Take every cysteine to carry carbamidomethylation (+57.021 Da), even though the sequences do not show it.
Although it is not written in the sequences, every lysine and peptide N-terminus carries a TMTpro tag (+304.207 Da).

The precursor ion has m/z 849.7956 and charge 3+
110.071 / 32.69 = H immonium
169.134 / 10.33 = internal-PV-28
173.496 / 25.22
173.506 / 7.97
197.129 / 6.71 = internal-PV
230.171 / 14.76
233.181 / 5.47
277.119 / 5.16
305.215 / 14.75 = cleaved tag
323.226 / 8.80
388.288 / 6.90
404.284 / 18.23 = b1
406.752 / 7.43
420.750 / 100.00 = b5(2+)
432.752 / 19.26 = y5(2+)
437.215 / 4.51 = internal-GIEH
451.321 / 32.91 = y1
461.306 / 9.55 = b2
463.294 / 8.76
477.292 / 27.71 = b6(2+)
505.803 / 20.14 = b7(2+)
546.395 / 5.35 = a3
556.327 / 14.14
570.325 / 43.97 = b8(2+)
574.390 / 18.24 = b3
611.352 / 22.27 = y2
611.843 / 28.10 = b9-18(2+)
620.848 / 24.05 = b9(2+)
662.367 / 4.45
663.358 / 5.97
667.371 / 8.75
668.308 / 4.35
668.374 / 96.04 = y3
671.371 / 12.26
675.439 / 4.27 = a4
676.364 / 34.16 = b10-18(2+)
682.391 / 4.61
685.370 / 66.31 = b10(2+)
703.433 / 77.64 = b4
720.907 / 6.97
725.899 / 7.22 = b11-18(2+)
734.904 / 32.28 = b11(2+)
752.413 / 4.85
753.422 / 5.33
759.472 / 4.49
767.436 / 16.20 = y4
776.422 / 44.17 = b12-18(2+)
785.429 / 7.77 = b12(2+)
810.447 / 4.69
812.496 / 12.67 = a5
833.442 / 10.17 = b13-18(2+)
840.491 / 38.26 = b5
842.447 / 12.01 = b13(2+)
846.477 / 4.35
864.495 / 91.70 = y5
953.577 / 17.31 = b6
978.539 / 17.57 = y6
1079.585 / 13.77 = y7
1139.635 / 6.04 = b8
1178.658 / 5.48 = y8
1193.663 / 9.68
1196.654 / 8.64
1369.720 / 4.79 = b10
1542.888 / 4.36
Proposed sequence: VGIEHIGETEVTNPVGCK (confident, 99%)
Molecular formula: C98[13C]14H185N25[15N]4O35S; Intensity explained: 84%; Protein match: E3 SUMO-protein ligase RanBP2 (Ranbp2, Q9ERU9); Protein positions: 2610-2627; Organism: Mus musculus; Order not shown by the fragments: none

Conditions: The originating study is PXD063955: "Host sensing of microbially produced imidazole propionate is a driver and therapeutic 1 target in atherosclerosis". The sample was sourced from Mus musculus. The protease used was trypsin. Tandem mass spectra were obtained on Orbitrap Fusion by means of HCD fragmentation.